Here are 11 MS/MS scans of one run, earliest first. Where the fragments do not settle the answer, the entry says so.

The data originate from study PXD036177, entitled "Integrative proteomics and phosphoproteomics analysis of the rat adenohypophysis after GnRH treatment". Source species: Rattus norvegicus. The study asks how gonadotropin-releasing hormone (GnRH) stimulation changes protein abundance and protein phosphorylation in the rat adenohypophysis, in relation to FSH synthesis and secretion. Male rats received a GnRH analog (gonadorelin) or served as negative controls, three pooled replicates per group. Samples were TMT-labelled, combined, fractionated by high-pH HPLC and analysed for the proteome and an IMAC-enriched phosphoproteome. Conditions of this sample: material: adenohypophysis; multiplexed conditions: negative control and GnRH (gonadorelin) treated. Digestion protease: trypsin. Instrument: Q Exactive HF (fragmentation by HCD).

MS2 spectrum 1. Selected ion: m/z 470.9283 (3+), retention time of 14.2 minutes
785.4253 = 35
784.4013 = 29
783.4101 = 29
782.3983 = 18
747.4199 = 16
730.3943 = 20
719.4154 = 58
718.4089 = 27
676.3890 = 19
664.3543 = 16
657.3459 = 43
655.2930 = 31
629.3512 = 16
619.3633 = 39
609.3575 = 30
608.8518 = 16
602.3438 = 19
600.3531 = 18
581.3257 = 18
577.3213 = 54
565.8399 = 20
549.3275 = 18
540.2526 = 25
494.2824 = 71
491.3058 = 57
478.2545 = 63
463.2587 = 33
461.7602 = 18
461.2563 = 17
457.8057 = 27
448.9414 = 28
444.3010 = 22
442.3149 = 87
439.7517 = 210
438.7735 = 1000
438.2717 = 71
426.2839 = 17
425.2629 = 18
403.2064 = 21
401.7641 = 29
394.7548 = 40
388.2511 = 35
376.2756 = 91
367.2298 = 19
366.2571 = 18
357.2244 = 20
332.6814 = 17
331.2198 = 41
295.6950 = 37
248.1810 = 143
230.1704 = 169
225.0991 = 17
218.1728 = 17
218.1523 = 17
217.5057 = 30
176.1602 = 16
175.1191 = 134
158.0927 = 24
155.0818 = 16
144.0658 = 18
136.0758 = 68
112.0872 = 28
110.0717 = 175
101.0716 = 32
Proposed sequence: (tmt)-TM(ox)VSQQDK(tmt) (0.90)
Annotation: imm. Q at 101.07; whole tag at 230.17; b1 at 331.22; y1 at 376.28; b2 at 478.25; y2 at 491.31; a3 at 549.33; b3 at 577.32; b4-CH4SO at 600.35; y3-NH3 at 602.34; y3 at 619.36; b4 at 664.35; y4-NH3 at 730.39; y4 at 747.42

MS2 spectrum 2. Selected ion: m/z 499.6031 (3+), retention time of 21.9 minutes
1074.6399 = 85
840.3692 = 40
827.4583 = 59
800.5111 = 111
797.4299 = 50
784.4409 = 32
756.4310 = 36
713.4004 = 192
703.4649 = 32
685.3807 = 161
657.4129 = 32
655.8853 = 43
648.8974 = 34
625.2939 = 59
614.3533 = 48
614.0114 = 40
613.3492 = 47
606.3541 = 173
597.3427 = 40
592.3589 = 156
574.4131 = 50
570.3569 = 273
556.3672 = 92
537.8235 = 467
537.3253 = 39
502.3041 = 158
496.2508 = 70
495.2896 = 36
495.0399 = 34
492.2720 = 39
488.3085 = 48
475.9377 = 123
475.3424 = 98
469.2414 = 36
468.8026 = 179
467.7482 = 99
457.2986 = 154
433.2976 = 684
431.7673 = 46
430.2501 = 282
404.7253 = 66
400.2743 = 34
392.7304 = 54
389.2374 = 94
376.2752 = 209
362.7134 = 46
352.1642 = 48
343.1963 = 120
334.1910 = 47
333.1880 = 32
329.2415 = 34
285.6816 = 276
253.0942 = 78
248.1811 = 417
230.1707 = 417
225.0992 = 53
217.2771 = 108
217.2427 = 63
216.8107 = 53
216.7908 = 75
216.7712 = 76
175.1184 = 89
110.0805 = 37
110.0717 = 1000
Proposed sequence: (tmt)-VQVTSQEYSAR (0.90)
Annotation: y1 at 175.12; whole tag at 230.17; b1 at 329.24; y3 at 333.19; b2 at 457.30; y4 at 496.25; b3 at 556.37; y5 at 625.29; b4 at 657.41; y7 at 840.37

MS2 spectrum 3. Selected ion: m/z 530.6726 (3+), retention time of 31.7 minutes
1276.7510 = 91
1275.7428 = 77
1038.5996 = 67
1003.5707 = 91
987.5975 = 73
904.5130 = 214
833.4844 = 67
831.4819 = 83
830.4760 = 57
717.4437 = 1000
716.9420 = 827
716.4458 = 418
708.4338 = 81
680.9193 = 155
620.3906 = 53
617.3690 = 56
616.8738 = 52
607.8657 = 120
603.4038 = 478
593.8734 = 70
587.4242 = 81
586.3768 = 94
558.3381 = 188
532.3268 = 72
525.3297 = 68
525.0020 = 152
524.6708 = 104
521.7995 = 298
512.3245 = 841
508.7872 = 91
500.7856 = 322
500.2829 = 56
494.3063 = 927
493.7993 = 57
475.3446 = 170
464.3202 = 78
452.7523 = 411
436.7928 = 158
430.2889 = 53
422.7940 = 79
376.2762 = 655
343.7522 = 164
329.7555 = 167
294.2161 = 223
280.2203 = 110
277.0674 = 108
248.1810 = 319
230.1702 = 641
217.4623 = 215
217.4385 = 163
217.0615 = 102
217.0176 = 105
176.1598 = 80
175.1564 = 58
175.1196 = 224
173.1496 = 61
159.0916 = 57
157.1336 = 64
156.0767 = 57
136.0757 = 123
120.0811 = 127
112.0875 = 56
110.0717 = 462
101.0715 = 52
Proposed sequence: (tmt)-K(tmt)VWDQVK(tmt) (0.99)
Annotation: imm. Q at 101.07; imm. W at 159.09; whole tag at 230.17; b1(2+) at 294.22; b2(2+) at 343.75; y1 at 376.28; b3(2+) at 436.79; y5(2+) at 452.75; y2 at 475.34; b4(2+) at 494.31; precursor-H2O(3+) at 524.67; precursor-NH3(3+) at 525.00; b5(2+) at 558.34; y3-NH3 at 586.38; b1 at 587.42; y3 at 603.40; b6(2+) at 607.87; y5 at 904.51; b4 at 987.60; y6 at 1003.57

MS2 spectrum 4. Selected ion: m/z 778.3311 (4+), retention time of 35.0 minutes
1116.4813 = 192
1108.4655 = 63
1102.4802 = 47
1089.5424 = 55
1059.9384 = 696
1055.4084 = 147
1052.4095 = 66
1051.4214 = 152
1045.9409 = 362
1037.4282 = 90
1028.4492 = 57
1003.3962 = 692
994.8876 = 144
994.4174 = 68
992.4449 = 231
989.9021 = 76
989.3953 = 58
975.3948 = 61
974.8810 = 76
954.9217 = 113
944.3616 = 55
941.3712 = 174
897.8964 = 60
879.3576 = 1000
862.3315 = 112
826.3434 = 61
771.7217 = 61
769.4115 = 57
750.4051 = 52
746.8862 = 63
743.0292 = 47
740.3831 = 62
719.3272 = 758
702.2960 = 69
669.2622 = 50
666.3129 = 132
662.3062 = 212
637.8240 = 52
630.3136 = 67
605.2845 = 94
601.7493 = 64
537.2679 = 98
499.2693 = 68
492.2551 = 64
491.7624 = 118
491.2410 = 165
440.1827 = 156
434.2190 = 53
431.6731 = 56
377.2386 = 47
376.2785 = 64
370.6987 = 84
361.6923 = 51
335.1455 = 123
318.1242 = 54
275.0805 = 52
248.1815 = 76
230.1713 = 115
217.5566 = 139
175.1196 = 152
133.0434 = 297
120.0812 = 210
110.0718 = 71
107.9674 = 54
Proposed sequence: (tmt)-FC(cam)EC(cam)DNFNC(cam)DRSNGLIC(cam)GGNGVC(cam)R (0.99)
Annotation: imm. F at 120.08; imm. C(cam) at 133.04; y1 at 175.12; whole tag at 230.17; internal NC(cam) at 275.08; y2-NH3 at 318.12; b1 at 377.24; y8-NH3(2+) at 431.67; y3 at 434.22; y8(2+) at 440.18; y4 at 491.24; b2 at 537.27; y5 at 605.28; y6 at 662.31; b3 at 666.31; y7-NH3 at 702.30; y7 at 719.33; b4 at 826.34; y8-NH3 at 862.33; y8 at 879.36; y16(2+) at 897.90; b5 at 941.37; y17(2+) at 954.92; b13(2+) at 974.88; y9 at 992.44; b14-NH3(2+) at 994.89; b14(2+) at 1003.40; y18(2+) at 1028.45; b15-NH3(2+) at 1051.42; b6 at 1055.41; b15(2+) at 1059.94; b16(2+) at 1116.48

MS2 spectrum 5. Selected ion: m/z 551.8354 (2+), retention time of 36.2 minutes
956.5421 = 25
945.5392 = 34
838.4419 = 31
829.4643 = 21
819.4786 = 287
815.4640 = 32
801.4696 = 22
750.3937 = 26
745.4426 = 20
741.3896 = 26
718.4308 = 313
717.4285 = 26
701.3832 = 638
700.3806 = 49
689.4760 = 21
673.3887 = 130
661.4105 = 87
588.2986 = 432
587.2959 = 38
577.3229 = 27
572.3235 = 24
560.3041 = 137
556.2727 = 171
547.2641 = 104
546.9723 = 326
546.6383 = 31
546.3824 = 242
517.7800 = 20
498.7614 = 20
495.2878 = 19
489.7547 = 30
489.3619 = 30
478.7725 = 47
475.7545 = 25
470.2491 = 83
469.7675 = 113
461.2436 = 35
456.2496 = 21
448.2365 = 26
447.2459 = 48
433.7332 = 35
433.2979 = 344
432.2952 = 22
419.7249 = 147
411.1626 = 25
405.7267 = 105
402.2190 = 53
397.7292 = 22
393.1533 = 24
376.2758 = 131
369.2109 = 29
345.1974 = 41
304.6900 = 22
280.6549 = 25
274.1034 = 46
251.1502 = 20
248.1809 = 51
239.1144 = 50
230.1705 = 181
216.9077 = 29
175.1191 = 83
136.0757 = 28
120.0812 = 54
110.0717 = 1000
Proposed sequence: (tmt)-QMAAALLR (0.70); or (tmt)-AGMAALALR (0.20)
More than one sequence is compatible with the scan.
Annotation for the leading candidate: y1 at 175.12; whole tag at 230.17; b3 at 560.30; y7 at 745.44; b6 at 815.46

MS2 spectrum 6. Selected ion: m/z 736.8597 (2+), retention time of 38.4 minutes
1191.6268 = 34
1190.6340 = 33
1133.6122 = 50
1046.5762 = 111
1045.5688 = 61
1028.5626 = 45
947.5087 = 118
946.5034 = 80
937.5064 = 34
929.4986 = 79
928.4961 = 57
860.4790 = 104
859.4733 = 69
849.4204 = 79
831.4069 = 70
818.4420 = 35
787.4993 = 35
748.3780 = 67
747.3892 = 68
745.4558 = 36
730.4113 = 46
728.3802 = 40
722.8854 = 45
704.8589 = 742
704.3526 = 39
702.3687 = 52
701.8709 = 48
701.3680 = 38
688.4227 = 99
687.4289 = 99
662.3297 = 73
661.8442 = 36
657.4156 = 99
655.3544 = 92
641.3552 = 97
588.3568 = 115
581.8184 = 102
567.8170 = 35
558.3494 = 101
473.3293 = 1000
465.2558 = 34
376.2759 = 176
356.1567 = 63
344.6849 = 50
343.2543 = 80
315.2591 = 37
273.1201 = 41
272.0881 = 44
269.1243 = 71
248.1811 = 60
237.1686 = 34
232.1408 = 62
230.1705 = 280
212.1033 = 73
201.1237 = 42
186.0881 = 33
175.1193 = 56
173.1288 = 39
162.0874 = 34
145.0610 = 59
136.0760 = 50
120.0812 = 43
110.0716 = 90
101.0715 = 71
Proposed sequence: (tmt)-LGMTDAFM(ox)EGR (0.90)
Annotation: imm. F at 120.08; y1 at 175.12; whole tag at 230.17; y2 at 232.14; a1 at 315.26; b1 at 343.25; y6-CH4SO at 662.33; precursor-CH4SO(2+) at 704.86; b5 at 747.39
Further peaks fit a co-eluting peptide: (tmt)-LSQVSDSVSGQTVVDPK(tmt), 3+, precursor 735.41. Ions: y1 at 376.28; y2 at 473.33; b3 at 558.35; y3 at 588.36; b4 at 657.42; y4 at 687.43; b6 at 859.47; b7 at 946.50; b8 at 1045.57

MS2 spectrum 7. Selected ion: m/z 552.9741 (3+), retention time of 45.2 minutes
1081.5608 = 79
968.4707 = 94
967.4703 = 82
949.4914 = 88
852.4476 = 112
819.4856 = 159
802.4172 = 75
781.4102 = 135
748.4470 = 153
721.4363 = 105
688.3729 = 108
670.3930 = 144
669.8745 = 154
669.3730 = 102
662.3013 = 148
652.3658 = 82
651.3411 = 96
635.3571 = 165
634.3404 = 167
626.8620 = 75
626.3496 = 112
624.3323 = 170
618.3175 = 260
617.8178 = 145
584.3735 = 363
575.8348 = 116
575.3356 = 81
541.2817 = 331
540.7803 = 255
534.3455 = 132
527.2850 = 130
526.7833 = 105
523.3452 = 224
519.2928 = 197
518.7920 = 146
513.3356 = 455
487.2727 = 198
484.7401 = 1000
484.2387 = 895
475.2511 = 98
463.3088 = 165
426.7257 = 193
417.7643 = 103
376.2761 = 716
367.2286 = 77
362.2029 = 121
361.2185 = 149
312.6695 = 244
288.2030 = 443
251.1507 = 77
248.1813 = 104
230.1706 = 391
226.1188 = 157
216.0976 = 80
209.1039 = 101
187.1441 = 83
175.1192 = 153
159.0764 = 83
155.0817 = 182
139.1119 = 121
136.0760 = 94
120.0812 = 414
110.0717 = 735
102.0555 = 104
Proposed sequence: (tmt)-FAADFAAEAASK(tmt) (0.90)
Annotation: imm. E at 102.06; imm. F at 120.08; whole tag at 230.17; y1 at 376.28; y2 at 463.31; y3 at 534.35; b4 at 634.34; b5 at 781.41; b6 at 852.45
Further peaks fit a co-eluting peptide: (tmt)-AADHVEDLPGALSTLSDLHAHK(tmt), 5+, precursor 551.90. Ions: b3 at 487.27; y2 at 513.34; y3 at 584.37; b4 at 624.33; y4 at 721.44; b7 at 967.47

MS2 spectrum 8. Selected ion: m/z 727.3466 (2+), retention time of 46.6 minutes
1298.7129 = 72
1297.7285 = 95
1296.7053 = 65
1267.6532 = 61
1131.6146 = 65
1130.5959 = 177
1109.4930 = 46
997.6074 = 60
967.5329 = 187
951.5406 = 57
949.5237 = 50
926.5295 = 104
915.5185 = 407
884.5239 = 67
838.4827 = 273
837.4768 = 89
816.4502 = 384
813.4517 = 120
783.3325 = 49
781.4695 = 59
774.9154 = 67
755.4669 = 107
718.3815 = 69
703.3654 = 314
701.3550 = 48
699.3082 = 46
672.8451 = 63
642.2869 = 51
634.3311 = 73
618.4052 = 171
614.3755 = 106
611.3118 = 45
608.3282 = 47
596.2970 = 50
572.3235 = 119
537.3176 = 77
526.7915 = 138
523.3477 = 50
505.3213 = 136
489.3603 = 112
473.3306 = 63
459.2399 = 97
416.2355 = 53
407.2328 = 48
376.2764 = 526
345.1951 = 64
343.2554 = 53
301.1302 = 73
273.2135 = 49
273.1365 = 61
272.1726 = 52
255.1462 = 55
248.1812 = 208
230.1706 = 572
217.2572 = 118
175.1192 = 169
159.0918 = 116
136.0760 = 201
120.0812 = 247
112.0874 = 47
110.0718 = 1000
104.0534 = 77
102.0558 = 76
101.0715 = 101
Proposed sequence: (tmt)-DFC(cam)MVFYSR (0.90)
Annotation: imm. M at 104.05; imm. R-NH3 at 112.09; imm. F at 120.08; imm. Y at 136.08; y1 at 175.12; whole tag at 230.17; b1 at 345.20; b4 at 783.33; y8 at 1109.49

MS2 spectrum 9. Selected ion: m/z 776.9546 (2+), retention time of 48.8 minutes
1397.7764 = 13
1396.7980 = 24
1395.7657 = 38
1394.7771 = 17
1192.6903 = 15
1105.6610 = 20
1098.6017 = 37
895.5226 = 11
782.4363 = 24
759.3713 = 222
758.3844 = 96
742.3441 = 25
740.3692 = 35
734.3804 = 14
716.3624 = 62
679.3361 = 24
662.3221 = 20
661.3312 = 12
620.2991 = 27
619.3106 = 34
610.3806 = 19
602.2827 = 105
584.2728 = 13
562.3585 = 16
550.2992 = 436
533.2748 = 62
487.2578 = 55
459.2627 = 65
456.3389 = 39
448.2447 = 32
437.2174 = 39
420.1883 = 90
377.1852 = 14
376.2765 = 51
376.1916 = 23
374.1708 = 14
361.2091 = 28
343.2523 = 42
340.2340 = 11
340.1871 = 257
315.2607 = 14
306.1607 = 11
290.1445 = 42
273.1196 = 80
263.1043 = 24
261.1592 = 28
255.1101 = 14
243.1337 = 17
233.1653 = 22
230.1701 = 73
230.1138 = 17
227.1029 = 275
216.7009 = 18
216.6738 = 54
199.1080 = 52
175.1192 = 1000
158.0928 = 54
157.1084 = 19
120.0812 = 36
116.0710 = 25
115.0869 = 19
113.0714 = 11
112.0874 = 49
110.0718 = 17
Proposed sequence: (tmt)-MSPILGYWK(tmt) (0.90)
Annotation: whole tag at 230.17; b1 at 361.21; y1 at 376.28; b2 at 448.24; y2 at 562.36; y4 at 782.44; y5 at 895.52; y7 at 1105.66; y8 at 1192.69

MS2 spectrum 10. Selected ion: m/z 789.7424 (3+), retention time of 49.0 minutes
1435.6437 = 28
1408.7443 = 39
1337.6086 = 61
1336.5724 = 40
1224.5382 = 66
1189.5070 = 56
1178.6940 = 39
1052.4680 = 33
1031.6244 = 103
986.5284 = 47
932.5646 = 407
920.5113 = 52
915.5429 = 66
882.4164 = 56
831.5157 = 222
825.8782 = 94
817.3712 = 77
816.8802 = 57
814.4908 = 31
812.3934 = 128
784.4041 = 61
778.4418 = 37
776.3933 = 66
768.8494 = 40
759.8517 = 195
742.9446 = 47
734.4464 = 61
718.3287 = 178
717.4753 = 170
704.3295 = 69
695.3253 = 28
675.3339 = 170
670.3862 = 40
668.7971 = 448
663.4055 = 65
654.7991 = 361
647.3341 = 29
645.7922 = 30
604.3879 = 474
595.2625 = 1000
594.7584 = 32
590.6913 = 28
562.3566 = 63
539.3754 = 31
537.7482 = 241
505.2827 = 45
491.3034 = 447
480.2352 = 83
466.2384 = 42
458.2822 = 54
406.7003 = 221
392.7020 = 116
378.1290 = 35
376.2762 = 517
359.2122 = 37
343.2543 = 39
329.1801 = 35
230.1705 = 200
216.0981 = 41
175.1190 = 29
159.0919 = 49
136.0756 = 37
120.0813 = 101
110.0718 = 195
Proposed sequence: (tmt)-EVGC(cam)HFDDFVTNLIDK(tmt) (0.99)
Annotation: imm. H at 110.07; imm. F at 120.08; internal TN at 216.10; whole tag at 230.17; internal TNL at 329.18; b1 at 359.21; y1 at 376.28; internal FDD at 378.13; b5(2+) at 406.70; b2 at 458.28; b6(2+) at 480.24; y2 at 491.30; b7(2+) at 537.75; b8(2+) at 595.26; y3 at 604.39; b9(2+) at 668.80; b4 at 675.33; y4 at 717.48; b10(2+) at 718.33; b11-H2O(2+) at 759.85; b11(2+) at 768.85; b5 at 812.39; y5-NH3 at 814.49; b12-NH3(2+) at 817.37; b12(2+) at 825.88; y5 at 831.52; b13(2+) at 882.42; y6-NH3 at 915.54; y6 at 932.56; y7 at 1031.62; y8 at 1178.69; b8 at 1189.51; b9 at 1336.57; y10 at 1408.74; b10 at 1435.64

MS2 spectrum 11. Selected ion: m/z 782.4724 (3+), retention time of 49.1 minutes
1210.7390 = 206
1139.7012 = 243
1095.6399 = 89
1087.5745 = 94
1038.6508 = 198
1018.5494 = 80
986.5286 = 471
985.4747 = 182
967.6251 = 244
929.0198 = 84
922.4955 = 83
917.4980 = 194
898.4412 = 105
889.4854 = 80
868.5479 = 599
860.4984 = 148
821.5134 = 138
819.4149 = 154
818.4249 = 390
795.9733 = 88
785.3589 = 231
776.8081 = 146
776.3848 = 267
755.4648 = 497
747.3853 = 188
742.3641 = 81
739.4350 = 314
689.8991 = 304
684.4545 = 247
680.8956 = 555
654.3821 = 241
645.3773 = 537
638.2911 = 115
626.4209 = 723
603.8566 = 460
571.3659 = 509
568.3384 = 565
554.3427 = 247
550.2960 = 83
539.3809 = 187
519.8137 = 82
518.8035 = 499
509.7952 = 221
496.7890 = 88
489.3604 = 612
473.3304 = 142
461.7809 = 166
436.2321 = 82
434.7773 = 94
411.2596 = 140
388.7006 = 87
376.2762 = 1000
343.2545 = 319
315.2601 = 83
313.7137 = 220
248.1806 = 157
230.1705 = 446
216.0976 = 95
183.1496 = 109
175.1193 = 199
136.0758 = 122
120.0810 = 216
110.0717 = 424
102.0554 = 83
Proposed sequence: (tmt)-LIDLHTNVATAVLEHIK(tmt) (0.99)
Annotation: imm. E at 102.06; imm. H at 110.07; internal TN at 216.10; whole tag at 230.17; y3(2+) at 313.71; a1 at 315.26; b1 at 343.25; y1 at 376.28; b5(2+) at 411.26; y5(2+) at 434.78; b6(2+) at 461.78; y2 at 489.36; b7-H2O(2+) at 509.80; b7(2+) at 518.80; b8(2+) at 568.34; b3 at 571.37; b9(2+) at 603.86; y3 at 626.42; b10-H2O(2+) at 645.38; b10(2+) at 654.38; b11-H2O(2+) at 680.90; b4 at 684.45; b11(2+) at 689.90; b12(2+) at 739.44; y4 at 755.46; b13(2+) at 795.97; b5 at 821.51; b14(2+) at 860.50; y5 at 868.55; b15(2+) at 929.02; y6 at 967.63; y7 at 1038.65; y8 at 1139.70; y9 at 1210.74